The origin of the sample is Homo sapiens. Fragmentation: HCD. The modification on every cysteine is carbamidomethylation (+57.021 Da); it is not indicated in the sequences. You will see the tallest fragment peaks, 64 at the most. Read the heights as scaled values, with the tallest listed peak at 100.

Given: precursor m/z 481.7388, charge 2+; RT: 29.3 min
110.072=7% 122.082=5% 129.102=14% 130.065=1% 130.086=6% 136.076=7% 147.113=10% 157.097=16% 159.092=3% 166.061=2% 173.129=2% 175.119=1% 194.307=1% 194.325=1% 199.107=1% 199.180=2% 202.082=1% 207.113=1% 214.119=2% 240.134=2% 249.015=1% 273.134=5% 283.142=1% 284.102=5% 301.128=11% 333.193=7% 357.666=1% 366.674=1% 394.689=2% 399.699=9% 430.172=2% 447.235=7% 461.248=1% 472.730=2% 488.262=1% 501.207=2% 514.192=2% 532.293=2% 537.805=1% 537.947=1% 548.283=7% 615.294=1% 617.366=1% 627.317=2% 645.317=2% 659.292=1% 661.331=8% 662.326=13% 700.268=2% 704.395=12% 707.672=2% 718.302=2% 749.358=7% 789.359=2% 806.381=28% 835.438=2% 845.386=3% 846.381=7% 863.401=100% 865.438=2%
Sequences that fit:
1. VGGSNTNWK, 99%
Modifications: none
Elemental formula: C41H63N13O14
Precursor mass error: +1.4 ppm
Cleavages seen: 8 of 8
Protein: Replication protein A 70 kDa DNA-binding subunit (RPA1, P27694)
Position in protein: 435-443
Residues whose order the peaks leave open: none
Peak labels:
a2 129.102
y1-NH3 130.086
y1 147.113
b2 157.097
imm W 159.092
int(SN) 202.082
b3 214.119
int(NW-CO) 273.134
b4-H2O 283.142
int(NW) 301.128
y2 333.193
y6-NH3²⁺ 366.674
y7-H2O²⁺ 394.689
y3 447.235
p-H2O²⁺ 472.730
y4 548.283
y5 662.326
y6 749.358
y7-NH3 789.359
y7 806.381
y8-H2O 845.386
y8-NH3 846.381
y8 863.401